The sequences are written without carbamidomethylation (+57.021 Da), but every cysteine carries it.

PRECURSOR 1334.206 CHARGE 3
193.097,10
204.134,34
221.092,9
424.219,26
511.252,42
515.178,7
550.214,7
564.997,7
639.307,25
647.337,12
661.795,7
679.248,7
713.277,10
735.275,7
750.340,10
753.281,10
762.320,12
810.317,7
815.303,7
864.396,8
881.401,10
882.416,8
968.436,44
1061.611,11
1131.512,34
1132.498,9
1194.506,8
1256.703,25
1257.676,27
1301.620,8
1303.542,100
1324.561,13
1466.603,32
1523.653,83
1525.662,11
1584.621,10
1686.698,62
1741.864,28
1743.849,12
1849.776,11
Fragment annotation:
m/z 1303.542: y12
m/z 1523.653: y14
m/z 1686.698: y15
m/z 968.436: y9
m/z 511.252: y5
m/z 204.134: y2
m/z 1131.512: y10
m/z 1466.603: y13
m/z 424.219: y4
m/z 639.307: y6
m/z 762.320: y14^2+
m/z 1849.776: y16
m/z 753.281: b7-NH3
m/z 193.097: a2
m/z 881.401: y8
m/z 1584.621: b15-H2O
m/z 750.340: y7-NH3
m/z 221.092: b2
m/z 864.396: y8-NH3
m/z 810.317: b8-NH3
Plausible peptides:
#1 GYNSQGYGGYGGYDYTGYNNYYGYGDYSNQQSGYGK (prob. 0.90)
Mods: none | Calculated mass: 3999.5833 Da | Explained intensity: 71% | Bonds covered: 13 of 35

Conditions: The sample under study is from Homo sapiens. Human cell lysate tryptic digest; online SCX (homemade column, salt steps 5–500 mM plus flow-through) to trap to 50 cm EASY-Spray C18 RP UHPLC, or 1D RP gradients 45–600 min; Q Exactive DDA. The sample: material: cell lysate tryptic digest; method: 1D RP UHPLC-MS/MS, 360 min gradient. Fragmentation by HCD.